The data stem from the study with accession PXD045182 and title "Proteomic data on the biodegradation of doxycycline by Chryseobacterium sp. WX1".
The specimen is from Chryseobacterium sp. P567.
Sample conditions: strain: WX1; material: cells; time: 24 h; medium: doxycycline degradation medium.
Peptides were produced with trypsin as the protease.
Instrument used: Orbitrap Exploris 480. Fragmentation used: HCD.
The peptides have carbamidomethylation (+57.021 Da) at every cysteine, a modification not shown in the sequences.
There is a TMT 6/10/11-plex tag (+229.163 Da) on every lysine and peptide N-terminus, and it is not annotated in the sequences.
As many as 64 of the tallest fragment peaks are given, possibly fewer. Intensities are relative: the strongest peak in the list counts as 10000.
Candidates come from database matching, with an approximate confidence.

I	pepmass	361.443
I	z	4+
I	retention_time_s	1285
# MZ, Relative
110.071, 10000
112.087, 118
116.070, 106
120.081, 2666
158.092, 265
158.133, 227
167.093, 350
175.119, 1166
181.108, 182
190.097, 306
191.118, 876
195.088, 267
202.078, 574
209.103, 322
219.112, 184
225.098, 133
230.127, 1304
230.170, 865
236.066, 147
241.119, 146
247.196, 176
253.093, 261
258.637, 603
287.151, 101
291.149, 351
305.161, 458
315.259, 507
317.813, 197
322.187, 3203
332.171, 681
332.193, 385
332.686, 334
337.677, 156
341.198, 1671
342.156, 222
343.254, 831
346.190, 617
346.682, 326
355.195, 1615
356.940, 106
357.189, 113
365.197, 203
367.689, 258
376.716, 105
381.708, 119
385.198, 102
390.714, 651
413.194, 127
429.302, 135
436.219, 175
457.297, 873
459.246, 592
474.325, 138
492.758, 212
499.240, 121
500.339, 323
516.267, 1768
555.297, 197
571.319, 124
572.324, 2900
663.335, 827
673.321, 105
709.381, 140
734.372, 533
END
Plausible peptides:
  INDHAFGHFR	99%
Elemental formula: C63[13C]4H96N19[15N]O16; Explained intensity: 87%; Bond coverage: 9 of 9; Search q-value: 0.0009; Observed mass: 1441.743 Da; Stretches of unproven order: none
Peak labels: 110.071 = immonium H; 322.187 = y2; 572.324 = b3; 120.081 = immonium F; 516.267 = y4; 355.195 = b4^2; 230.127 = y3^2; 175.119 = y1; 191.118 = int(AF-CO); 457.297 = b2; 230.170 = cleaved tag; 343.254 = b1; 663.335 = y5; 332.171 = y5^2; 390.714 = b5^2; 346.190 = b4-H2O^2; 258.637 = y4^2; 459.246 = y3; 734.372 = y6; 315.259 = a1; 305.161 = y2-NH3; 291.149 = y7^3; 167.093 = int(GH-CO); 346.682 = b4-NH3^2; 209.103 = int(HA); 195.088 = int(GH); 158.092 = y1-NH3; 253.093 = int(DH); 367.689 = y6^2; 342.156 = int(FGH); 492.758 = b7^2; 555.297 = b3-NH3; 219.112 = int(AF); 181.108 = int(HA-CO); 436.219 = y7^2; 709.381 = b4; 429.302 = a2; 225.098 = int(DH-CO); 413.194 = int(HAFG); 499.240 = y4-NH3; 381.708 = b5-H2O^2; 112.087 = immonium R-NH3; 357.189 = precursor-NH3^4; 356.940 = precursor-H2O^4